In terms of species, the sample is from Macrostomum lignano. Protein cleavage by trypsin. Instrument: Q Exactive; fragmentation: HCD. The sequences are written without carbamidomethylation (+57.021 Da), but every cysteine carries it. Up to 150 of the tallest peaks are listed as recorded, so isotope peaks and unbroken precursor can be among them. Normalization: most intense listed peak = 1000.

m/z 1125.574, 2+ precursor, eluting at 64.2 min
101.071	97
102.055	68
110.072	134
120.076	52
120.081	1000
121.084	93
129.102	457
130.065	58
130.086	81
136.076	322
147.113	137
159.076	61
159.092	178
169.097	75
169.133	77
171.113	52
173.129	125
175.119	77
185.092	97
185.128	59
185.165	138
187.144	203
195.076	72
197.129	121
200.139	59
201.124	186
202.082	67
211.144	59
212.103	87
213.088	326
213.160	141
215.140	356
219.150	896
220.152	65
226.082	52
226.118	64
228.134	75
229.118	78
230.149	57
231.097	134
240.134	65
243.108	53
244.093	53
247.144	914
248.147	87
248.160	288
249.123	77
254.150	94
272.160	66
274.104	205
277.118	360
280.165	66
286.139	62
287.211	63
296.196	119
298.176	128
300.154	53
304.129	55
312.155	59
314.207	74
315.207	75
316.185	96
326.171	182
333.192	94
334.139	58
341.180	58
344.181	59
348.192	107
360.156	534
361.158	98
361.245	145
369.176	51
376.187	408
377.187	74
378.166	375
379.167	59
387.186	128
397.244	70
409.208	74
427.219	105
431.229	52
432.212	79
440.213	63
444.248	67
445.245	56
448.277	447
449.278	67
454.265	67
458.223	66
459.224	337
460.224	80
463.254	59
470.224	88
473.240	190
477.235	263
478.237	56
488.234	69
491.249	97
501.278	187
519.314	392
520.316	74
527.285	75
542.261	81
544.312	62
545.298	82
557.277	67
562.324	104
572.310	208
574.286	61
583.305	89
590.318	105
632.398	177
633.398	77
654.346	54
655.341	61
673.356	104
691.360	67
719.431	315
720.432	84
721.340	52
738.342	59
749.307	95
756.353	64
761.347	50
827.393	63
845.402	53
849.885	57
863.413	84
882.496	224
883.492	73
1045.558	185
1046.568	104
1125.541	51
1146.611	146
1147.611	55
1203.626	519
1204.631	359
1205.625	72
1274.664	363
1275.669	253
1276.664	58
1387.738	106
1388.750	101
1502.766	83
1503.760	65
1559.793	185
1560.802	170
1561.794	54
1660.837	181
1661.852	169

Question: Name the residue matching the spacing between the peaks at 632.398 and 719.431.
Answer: They sit 87.033 apart, and that matches serine (S) (residue mass 87.032).

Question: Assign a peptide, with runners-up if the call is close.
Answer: VFETLTGDLAGTYYSLASLTK [probable]

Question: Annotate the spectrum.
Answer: 120.081: imm. F; 247.144: b2; 219.150: a2; 360.156: internal FET-H2O; 1203.626: y11; 129.102: y1-H2O; 448.277: y4; 376.187: b3; 519.314: y5; 378.166: internal FET; 1274.664: y12; 277.118: internal FE; 1204.631: y11 isotope; 215.140: internal TL; 459.224: b4-H2O; 213.088: internal ET-H2O; 136.076: imm. Y; 719.431: y7; 248.160: y2; 477.235: b4; 1275.669: y12 isotope; 882.496: y8; 572.310: b5-H2O; 274.104: internal TGD; 187.144: internal TL-CO; 201.124: internal SL; 1045.558: y9; 1559.793: y15; 326.171: internal ETL-H2O; 1660.837: y16; 632.398: y6; 1560.802: y15 isotope; 1661.852: y16 isotope; 1146.611: y10; 361.245: y3; 147.113: y1; 231.097: internal ET; 298.176: internal TLT-H2O; 387.186: internal LTGD; 173.129: internal SL-CO; 197.129: internal TL-H2O; 348.192: a3; 1387.738: y13; 590.318: b5; 1046.568: y9 isotope; 673.356: b6-H2O; 562.324: a5; 1388.750: y13 isotope; 361.158: internal FET-H2O isotope; 491.249: internal FETL; 316.185: internal TLT; 254.150: internal LTG-H2O; 121.084: imm. F isotope; 248.147: b2 isotope; 720.432: y7 isotope; 863.413: b8; 1502.766: y14; 130.086: y1-NH3; 460.224: b4-H2O isotope; 229.118: internal DL; 249.123: internal FE-CO; 633.398: y6 isotope; 520.316: y5 isotope; 377.187: b3 isotope; 883.492: y8 isotope; 1205.625: y11 2nd isotope; 102.055: imm. E; 691.360: b6; 449.278: y4 isotope; 272.160: internal LTG; 1503.760: y14 isotope; 220.152: a2 isotope; 286.139: internal GDL; 159.076: internal TG; 344.181: internal ETL; 185.128: internal LA; 379.167: internal FET isotope; 1276.664: y12 2nd isotope; 230.149: y2-H2O; 478.237: b4 isotope; 1147.611: y10 isotope; 1561.794: y15 2nd isotope; 300.154: internal DLA; 845.402: b8-H2O

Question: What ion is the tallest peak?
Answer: m/z: 120.081 | Ion: imm. F | Description: the immonium ion of phenylalanine

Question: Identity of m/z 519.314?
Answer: mz=519.314; ion=y5; description=the last 5 residues (ASLTK), charge 1+